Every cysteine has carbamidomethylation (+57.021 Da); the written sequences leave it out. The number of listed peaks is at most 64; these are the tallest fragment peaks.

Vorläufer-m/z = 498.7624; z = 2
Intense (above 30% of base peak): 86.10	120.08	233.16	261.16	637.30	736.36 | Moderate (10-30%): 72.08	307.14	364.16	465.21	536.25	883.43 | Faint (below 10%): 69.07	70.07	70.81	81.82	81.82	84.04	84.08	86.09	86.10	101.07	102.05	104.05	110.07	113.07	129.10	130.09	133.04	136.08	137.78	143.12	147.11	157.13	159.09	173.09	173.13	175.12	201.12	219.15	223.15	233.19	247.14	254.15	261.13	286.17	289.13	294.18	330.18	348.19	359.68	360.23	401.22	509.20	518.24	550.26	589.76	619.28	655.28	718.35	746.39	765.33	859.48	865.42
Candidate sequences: {"IFVTATGCK": "very strong"}
Modifications: only the fixed ones
Monoisotopic mass: 995.5110 Da
Precursor mass error: -0.8 ppm
Share of listed intensity explained: 86%
Cleavages seen: 8 of 8
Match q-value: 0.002
Peak identities: 72.08: imm(V); 84.08: imm(K-NH3); 86.10: imm(L/I); 120.08: imm(F); 129.10: y1-H2O; 130.09: y1-NH3; 133.04: imm(C(cam)); 147.11: y1; 173.09: internal-TA; 173.13: internal-VT-CO; 201.12: internal-VT; 233.16: a2; 261.16: b2; 289.13: y2-H2O; 307.14: y2; 330.18: internal-FVT-H2O; 348.19: internal-FVT; 359.68: y7-H2O++; 360.23: b3; 364.16: y3; 465.21: y4; 518.24: y5-H2O; 536.25: y5; 619.28: y6-H2O; 637.30: y6; 718.35: y7-H2O; 736.36: y7; 865.42: y8-H2O; 883.43: y8

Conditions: The peptides come from proteins digested with trypsin. Spectra were recorded on Q Exactive HF using HCD fragmentation.